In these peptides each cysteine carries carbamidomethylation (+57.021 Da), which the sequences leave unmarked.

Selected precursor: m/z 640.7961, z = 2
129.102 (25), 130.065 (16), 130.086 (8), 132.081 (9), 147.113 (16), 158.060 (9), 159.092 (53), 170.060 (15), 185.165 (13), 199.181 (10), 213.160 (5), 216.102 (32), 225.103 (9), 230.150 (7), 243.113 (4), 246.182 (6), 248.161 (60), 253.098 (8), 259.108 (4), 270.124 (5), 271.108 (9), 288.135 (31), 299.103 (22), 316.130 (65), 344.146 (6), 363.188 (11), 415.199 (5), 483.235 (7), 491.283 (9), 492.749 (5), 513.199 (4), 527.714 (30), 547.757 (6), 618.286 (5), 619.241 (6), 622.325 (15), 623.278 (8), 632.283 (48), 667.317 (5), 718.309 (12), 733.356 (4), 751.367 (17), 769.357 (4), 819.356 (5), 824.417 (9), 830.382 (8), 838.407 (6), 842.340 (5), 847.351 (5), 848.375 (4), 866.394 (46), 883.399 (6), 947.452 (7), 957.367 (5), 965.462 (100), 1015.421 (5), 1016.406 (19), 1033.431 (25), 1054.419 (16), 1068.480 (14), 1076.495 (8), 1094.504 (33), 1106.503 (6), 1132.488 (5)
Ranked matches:
- WEVDEMKDTK - 99%
Modified residues: none; Monoisotopic mass: 1279.5755 Da; Intensity explained: 65%; Observed mass: 1279.578 Da; Order taken from the database: none
Peaks accounted for: 147.113 is y(1), 248.161 is y(2), 363.188 is y(3), 491.283 is y(4), 622.325 is y(5), 751.367 is y(6), 866.394 is y(7), 965.462 is y(8), 483.235 is y(8)^2, 1094.504 is y(9), 547.757 is y(9)^2, 316.130 is b(2), 415.199 is b(3), 1033.431 is b(8), 129.102 is y(1)-18, 130.086 is y(1)-17, 230.150 is y(2)-18, 733.356 is y(6)-18, 848.375 is y(7)-18, 947.452 is y(8)-18, 1076.495 is y(9)-18, 1015.421 is b(8)-18, 1016.406 is b(8)-17, 288.135 is a(2), 632.283 is parent-17^2, 344.146 is int EVD, 159.092 is immonium W

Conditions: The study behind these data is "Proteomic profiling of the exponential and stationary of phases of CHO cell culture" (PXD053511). This sample is of Cricetulus griseus origin. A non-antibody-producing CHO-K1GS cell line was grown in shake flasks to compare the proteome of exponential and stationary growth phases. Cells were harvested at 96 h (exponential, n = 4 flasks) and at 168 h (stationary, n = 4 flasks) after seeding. The sample: strain: CHO-K1GS (non-antibody producing); material: cell pellet; medium: CD FortiCHO with 4 mM L-glutamine; treatment: cycloheximide before harvest; dose: 100 µg/ml for 5 min; time: 96 h (exponential phase). The proteins were cleaved with trypsin. The mass spectrometer used was Orbitrap Eclipse, with HCD as the fragmentation method.